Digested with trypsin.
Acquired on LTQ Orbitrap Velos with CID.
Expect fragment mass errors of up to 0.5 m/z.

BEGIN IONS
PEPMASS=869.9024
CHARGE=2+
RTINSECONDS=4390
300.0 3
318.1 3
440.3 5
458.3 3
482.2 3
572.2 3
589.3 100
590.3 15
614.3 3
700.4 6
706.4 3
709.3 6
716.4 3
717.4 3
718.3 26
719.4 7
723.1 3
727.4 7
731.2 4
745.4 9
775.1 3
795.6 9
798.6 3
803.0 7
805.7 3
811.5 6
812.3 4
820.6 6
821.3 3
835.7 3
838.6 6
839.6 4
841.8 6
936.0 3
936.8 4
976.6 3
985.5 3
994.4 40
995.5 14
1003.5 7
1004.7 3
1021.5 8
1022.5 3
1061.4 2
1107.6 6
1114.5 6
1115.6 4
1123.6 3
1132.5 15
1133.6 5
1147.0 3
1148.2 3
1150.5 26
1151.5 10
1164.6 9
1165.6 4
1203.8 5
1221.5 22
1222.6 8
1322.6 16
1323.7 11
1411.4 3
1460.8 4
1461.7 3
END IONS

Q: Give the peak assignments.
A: 589.3 -> y5; 718.3 -> y6 +E; 994.4 -> y8 +EF; 1107.6 -> y9 +I; 1164.6 -> y10 +G; 1221.5 -> y11 +G; 1322.6 -> y12 +T; 318.1 -> b3 +TTD; 745.4 -> b8; 1021.5 -> b10 +EF; 1150.5 -> b11 +E; 1460.8 -> b14 +PGR; 795.6 -> b15²⁺ +E; 572.2 -> y5-NH3; 700.4 -> y6-H2O; 300.0 -> b3-H2O; 614.3 -> b7-H2O; 727.4 -> b8-H2O; 1003.5 -> b10-H2O; 1132.5 -> b11-H2O; 590.3 -> y5 isotope; 719.4 -> y6 isotope; 995.5 -> y8 isotope; 1004.7 -> b10-H2O isotope; 1022.5 -> b10 isotope; 1133.6 -> b11-H2O isotope; 1151.5 -> b11 isotope; 1165.6 -> y10 isotope; 1222.6 -> y11 isotope; 1323.7 -> y12 isotope; 1461.7 -> b14 isotope

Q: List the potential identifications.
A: TTDVTGGIEFEPGREM
Conf.: almost certain, 99%
Lower-ranked matches: none found

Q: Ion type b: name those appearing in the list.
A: b3, b8, b10, b11, b14 and b15.

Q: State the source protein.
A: Elongation factor Tu (tuf, Q600B6, Mesomycoplasma hyopneumoniae), residues 343 to 358.